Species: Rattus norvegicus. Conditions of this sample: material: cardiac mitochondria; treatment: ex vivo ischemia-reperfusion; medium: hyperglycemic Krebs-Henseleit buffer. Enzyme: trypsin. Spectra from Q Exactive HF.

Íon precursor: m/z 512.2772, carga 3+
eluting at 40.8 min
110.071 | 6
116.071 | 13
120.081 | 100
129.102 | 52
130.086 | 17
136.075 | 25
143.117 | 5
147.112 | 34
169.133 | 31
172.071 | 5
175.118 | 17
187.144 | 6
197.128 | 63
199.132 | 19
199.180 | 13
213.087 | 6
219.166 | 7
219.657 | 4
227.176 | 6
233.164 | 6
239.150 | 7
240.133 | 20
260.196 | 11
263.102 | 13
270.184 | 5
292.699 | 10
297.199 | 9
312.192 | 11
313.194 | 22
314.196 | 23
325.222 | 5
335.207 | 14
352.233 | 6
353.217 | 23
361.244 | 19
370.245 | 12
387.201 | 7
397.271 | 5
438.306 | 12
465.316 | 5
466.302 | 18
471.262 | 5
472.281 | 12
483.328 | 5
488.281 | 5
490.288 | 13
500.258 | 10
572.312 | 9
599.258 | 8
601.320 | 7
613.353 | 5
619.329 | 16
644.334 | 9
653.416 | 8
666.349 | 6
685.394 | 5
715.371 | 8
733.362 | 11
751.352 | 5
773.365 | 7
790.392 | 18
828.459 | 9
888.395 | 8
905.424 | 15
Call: QKLIFDGNEETLK, almost certain, 99%
Molecular formula: C68H111N17O23
Precursor mass error: +3.8 ppm
Intensity explained: 52%
Bonds covered: 9 of 12
Organism: Rattus norvegicus
Precursor neutral mass: 1533.810 Da
Labelled peaks:
ion	m/z
b2-H2O++	120.081
y1-H2O	129.102
y1-NH3	130.086
y1	147.112
internal GN	172.071
internal LI-CO	199.180
internal LI	227.176
b4-H2O++	233.164
b2-H2O	239.150
b2-NH3	240.133
y2	260.196
internal FD	263.102
b3-H2O	352.233
b3-NH3	353.217
y3	361.244
b3	370.245
b4-H2O	465.316
b4-NH3	466.302
y4-H2O	472.281
b4	483.328
y4	490.288
y5-H2O	601.320
y5	619.329
y7-NH3	773.365
y7	790.392
y8-NH3	888.395
y8	905.424